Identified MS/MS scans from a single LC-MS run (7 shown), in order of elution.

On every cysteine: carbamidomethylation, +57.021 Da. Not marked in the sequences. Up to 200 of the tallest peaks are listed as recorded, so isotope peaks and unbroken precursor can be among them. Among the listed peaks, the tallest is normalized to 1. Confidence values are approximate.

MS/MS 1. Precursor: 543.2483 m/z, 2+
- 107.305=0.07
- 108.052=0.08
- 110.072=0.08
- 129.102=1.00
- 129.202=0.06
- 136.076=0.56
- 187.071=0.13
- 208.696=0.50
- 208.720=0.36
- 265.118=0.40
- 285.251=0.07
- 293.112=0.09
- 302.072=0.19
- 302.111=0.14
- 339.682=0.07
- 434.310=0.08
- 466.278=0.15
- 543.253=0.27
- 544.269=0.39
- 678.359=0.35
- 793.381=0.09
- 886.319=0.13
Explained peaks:
466.28	y3
678.36	y5
339.68	y5++
793.38	y6
293.11	b2
129.10	y1-H2O
265.12	a2
136.08	Y immonium
Possible sequences:
#1 YEDPDYRK, 90%

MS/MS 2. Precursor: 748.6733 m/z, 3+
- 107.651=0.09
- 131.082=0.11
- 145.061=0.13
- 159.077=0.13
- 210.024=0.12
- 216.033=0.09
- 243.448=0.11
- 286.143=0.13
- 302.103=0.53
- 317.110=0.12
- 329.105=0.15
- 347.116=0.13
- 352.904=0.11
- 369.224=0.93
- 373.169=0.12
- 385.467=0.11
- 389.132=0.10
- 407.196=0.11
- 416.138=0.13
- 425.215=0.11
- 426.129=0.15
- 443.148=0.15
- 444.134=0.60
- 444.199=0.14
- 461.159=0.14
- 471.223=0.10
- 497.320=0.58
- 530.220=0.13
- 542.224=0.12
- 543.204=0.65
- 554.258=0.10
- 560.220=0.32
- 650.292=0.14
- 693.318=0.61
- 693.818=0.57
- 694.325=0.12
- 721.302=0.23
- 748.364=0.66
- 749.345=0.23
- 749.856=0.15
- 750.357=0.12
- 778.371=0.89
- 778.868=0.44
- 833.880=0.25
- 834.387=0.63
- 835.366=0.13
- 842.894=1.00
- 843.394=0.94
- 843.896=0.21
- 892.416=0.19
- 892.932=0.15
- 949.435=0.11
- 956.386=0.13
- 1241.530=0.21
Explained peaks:
369.22	y3
497.32	y4
693.32	y13++
778.37	y15++
842.89	y16++
892.42	y17++
949.44	y18++
145.06	b2
347.12	b4
461.16	b5
560.22	b6
833.88	y16-H2O++
834.39	y16-NH3++
329.11	b4-H2O
443.15	b5-H2O
444.13	b5-NH3
542.22	b6-H2O
543.20	b6-NH3
317.11	internal SDN
389.13	internal SGED
693.82	y13++ M+1
694.33	y13++ M+2
778.87	y15++ M+1
843.39	y16++ M+1
843.90	y16++ M+2
Possible sequences:
#1 SGSDNVEGISGEDQDAADKPPR, 90%

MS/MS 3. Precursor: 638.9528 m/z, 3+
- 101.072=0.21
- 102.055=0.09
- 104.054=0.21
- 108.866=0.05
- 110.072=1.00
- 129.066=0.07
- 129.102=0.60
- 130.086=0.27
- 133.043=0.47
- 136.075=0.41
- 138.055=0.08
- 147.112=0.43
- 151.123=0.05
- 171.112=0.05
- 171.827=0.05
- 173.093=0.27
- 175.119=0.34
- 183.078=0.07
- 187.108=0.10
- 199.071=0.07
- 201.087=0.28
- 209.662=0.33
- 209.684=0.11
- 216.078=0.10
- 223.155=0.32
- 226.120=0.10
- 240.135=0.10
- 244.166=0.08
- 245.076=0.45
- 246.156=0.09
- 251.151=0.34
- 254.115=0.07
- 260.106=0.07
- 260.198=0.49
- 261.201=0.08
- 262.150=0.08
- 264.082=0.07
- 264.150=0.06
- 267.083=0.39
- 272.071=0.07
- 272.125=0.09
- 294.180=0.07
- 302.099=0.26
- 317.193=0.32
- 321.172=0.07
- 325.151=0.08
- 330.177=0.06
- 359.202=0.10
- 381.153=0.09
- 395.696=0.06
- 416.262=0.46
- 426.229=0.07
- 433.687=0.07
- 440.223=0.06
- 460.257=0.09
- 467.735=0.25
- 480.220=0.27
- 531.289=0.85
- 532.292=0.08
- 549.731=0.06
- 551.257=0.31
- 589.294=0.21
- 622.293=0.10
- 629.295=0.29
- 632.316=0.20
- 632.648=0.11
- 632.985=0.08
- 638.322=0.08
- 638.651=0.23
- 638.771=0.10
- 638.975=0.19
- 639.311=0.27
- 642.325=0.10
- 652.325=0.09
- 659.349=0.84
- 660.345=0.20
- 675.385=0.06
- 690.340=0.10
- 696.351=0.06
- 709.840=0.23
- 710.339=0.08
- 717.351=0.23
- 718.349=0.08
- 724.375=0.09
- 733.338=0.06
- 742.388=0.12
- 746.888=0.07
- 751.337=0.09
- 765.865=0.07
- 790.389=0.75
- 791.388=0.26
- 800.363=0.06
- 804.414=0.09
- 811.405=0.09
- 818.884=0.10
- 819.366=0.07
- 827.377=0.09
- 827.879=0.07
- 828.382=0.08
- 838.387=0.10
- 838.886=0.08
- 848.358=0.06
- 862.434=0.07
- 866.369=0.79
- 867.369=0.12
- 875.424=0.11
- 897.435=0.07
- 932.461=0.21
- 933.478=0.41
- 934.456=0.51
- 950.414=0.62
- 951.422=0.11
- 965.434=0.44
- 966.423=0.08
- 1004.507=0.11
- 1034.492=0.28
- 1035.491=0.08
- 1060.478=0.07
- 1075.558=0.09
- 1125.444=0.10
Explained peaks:
175.12	y1
246.16	y2
317.19	y3
416.26	y4
531.29	y5
659.35	y6
330.18	y6++
790.39	y7
395.70	y7++
950.41	y8
381.15	b3
480.22	b4
551.26	b5
622.29	b6
751.34	b7
866.37	b8
433.69	b8++
965.43	b9
642.33	y6-NH3
321.17	y6-H2O++
827.38	y15-H2O++
848.36	b8-H2O
102.06	a1
171.11	internal VA
173.09	internal AE-CO
183.08	internal AE-H2O
201.09	internal AE
245.08	internal ED
254.12	internal AAE-H2O
260.11	internal VC
272.13	internal AAE
101.07	Q immonium
104.05	M immonium
110.07	H immonium
133.04	C(cam) immonium
532.29	y5 M+1
791.39	y7 M+1
827.88	y15-H2O++ M+1
828.38	y15-H2O++ M+2
867.37	b8 M+1
951.42	y8 M+1
Possible sequences:
#1 ENHVAAEDVCMQDVAAR, 99%

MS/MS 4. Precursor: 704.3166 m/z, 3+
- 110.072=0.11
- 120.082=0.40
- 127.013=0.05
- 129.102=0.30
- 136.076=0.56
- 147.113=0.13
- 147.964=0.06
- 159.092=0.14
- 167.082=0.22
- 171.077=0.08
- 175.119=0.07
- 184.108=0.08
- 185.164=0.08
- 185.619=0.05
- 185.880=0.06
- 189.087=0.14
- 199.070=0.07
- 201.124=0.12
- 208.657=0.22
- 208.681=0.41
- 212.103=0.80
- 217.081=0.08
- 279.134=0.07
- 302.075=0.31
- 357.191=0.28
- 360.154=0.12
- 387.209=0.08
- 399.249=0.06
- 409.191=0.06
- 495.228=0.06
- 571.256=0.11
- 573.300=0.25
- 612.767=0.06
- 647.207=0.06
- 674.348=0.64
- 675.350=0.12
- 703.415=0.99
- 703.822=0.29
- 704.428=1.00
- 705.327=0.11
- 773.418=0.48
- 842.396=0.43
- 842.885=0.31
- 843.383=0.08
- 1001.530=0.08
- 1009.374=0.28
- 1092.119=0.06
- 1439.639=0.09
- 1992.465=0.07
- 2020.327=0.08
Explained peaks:
147.11	y1
573.30	y5
674.35	y6
773.42	y7
387.21	y7++
1001.53	y9
1439.64	y12
842.40	y14++
217.08	b2
129.10	y1-H2O
184.11	y3-H2O++
199.07	b2-H2O
189.09	a2
201.12	internal VT
212.10	internal PN
360.15	internal PFD
571.26	internal PNPFD
110.07	H immonium
120.08	F immonium
136.08	Y immonium
675.35	y6 M+1
Possible sequences:
#1 ESPNPFDYCDIVTSTTHK, 90%

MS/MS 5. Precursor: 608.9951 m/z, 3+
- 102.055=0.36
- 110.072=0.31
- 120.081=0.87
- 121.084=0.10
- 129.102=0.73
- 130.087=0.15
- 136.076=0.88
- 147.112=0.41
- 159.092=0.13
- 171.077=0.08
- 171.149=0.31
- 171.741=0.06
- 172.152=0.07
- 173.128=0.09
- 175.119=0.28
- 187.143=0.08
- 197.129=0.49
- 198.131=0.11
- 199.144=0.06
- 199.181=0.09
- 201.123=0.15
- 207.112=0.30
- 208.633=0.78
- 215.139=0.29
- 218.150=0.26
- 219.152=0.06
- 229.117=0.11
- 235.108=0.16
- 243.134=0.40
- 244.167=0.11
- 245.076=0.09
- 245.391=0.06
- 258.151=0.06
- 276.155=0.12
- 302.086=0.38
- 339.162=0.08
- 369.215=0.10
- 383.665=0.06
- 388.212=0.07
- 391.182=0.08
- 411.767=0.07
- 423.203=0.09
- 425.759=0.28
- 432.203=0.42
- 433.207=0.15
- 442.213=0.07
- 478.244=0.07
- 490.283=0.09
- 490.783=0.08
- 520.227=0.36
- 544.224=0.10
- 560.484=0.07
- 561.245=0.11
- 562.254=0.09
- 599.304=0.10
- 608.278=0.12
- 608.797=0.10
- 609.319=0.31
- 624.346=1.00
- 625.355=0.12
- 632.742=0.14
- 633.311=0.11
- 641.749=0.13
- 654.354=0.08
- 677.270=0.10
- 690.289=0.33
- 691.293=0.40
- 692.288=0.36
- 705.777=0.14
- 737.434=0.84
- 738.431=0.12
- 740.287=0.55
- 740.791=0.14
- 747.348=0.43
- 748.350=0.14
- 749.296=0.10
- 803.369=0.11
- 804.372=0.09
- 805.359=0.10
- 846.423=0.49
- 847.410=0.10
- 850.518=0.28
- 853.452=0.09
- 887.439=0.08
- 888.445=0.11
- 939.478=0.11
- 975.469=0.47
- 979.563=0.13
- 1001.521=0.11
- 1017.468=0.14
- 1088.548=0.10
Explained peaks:
147.11	y1
276.16	y2
391.18	y3
520.23	y4
633.31	y5
747.35	y6
846.42	y7
975.47	y8
1088.55	y9
624.35	b5
737.43	b6
369.22	b6++
850.52	b7
425.76	b7++
979.56	b8
490.28	b8++
129.10	y1-H2O
130.09	y1-NH3
102.06	E immonium
490.78	b8++ M+1
625.36	b5 M+1
738.43	b6 M+1
748.35	y6 M+1
Possible sequences:
#1 QRIPEILEVNIEDEK, 99%
Likely co-fragmented peptide: IFHYGSISLIEEPCR, 3+, precursor 607.64. Ions: y1 175.12, y3 432.20, y4 561.25, y5 690.29, y6 803.37

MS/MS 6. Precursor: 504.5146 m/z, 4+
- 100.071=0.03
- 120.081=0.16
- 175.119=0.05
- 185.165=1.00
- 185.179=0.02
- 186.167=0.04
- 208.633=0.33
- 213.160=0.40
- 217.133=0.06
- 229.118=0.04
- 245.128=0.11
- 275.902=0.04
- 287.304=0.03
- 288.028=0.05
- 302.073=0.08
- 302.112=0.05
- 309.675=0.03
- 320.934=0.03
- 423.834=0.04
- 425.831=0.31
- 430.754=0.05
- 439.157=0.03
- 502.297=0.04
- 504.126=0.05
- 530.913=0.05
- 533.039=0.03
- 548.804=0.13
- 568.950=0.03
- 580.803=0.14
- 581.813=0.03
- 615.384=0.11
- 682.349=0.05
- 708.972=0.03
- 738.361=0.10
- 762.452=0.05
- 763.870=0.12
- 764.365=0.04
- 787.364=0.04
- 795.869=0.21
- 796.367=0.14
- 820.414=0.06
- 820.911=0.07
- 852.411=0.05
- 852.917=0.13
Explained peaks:
175.12	y1
682.35	y5
580.80	y9++
738.36	y12++
795.87	y13++
530.91	y13+++
852.41	y14++
213.16	b2
548.80	y9-CH4SO++
763.87	y13-CH4SO++
787.36	y13-NH3++
820.41	y14-CH4SO++
185.17	a2
229.12	internal LD
120.08	F immonium
186.17	a2 M+1
796.37	y13++ M+1
820.91	y14-CH4SO++ M+1
Possible sequences:
#1 VLVLDEADHLLDM[Oxidation]GFRR, 90%

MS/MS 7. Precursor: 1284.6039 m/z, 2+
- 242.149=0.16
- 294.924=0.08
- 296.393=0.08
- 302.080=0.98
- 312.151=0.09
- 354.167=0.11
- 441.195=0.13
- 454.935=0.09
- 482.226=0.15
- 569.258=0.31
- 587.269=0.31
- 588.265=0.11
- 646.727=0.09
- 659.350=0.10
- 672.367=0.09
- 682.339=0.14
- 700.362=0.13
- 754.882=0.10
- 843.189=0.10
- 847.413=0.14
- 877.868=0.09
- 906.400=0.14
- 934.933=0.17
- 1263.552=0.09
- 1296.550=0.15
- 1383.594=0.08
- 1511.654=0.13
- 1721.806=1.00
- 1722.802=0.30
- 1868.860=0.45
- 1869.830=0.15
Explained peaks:
659.35	y6
906.40	y8
1296.55	y11
1511.65	y13
1721.81	y15
1868.86	y16
934.93	y16++
587.27	b5
700.36	b6
847.41	b7
354.17	b3-H2O
482.23	b4-H2O
569.26	b5-H2O
682.34	b6-H2O
242.15	internal LQ
1722.80	y15 M+1
Possible sequences:
#1 EELQSIFPLSQENFSCGNALER, 90%

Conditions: The biological material was derived from Arabidopsis thaliana. Digest: trypsin. These are HCD spectra acquired on Q Exactive HF.